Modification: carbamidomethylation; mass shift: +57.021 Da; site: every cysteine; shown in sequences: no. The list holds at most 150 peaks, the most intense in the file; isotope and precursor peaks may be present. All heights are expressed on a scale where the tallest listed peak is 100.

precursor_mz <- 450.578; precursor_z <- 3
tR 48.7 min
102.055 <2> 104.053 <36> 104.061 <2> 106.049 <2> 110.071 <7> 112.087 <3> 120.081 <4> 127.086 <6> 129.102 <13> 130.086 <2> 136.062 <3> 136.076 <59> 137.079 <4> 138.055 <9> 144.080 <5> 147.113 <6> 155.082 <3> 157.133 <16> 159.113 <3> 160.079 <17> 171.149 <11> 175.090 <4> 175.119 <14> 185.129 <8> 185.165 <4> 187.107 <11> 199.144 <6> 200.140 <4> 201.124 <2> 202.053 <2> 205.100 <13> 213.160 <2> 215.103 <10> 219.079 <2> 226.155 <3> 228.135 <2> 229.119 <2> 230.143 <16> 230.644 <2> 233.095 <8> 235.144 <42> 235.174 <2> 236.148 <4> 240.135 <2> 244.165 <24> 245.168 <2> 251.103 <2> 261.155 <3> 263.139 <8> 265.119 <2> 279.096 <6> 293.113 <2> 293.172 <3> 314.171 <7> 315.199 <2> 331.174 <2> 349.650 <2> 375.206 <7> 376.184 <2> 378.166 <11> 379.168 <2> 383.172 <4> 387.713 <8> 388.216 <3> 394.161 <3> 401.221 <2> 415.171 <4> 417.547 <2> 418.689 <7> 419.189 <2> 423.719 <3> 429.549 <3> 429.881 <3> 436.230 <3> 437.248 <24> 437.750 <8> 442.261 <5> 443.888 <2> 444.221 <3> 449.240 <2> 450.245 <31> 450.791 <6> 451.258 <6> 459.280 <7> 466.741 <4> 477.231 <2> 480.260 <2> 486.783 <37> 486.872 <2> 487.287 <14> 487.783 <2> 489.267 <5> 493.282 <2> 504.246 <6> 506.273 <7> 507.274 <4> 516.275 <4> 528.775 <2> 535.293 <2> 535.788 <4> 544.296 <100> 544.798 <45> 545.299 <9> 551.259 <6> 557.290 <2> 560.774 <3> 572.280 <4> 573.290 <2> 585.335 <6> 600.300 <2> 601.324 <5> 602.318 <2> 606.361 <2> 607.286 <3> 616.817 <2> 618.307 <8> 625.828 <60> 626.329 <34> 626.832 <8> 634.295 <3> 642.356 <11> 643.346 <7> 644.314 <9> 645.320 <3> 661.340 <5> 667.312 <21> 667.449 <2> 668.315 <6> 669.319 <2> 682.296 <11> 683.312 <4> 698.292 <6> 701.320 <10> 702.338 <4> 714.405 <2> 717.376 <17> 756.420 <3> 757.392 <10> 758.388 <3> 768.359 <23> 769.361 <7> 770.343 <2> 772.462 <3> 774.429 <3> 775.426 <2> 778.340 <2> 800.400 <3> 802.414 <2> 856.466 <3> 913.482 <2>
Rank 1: VYDVVISDGARR [confident, 99%]
Modifications: none
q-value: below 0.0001
Source protein: Galactokinase (galK, A0A412PBX2)
Taxon: Bacteroides intestinalis
Neutral mass: 1348.712 Da
Order not shown by the fragments: S7-D8, G9-R11
Interpreted peaks: 112.087 is R-NH3 immonium, 136.076 is Y immonium, 137.079 is Y immonium M+1, 171.149 is int(VV-CO), 175.119 is y1, 185.165 is int(VI-CO), 187.107 is int(DV-CO), 199.144 is int(VV), 201.124 is int(IS), 213.160 is int(VI), 215.103 is int(DV), 230.143 is y4²⁺, 230.644 is y4²⁺ M+1, 235.144 is a2, 236.148 is a2 M+1, 251.103 is int(YD-CO), 263.139 is b2, 279.096 is int(YD), 314.171 is int(DVV), 331.174 is y6²⁺, 378.166 is b3, 379.168 is b3 M+1, 387.713 is y7²⁺, 388.216 is y7²⁺ M+1, 437.248 is y8²⁺, 437.750 is y8²⁺ M+1, 449.240 is a4, 459.280 is y4, 477.231 is b4, 486.783 is y9²⁺, 487.287 is y9²⁺ M+1, 535.293 is y10-H2O²⁺, 535.788 is y10-NH3²⁺, 544.296 is y10²⁺, 544.798 is y10²⁺ M+1, 545.299 is y10²⁺ M+2, 616.817 is y11-H2O²⁺, 625.828 is y11²⁺, 626.329 is y11²⁺ M+1, 626.832 is y11²⁺ M+2, 644.314 is y6-NH3, 645.320 is y6-NH3 M+1, 661.340 is y6, 757.392 is y7-NH3, 856.466 is y8-NH3
Further peaks fit a co-eluting peptide: MTYEMPK, charge 2, m/z 450.20; its peaks: 147.113 is y1, 233.095 is b2, 244.165 is y2, 375.206 is y3, 504.246 is y4, 667.312 is y5, 768.359 is y6

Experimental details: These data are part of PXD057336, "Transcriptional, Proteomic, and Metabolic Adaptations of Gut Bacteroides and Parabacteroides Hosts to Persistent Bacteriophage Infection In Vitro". Peptides were produced with trypsin as the protease. MS instrument: Orbitrap Exploris 480 | fragmentation: HCD.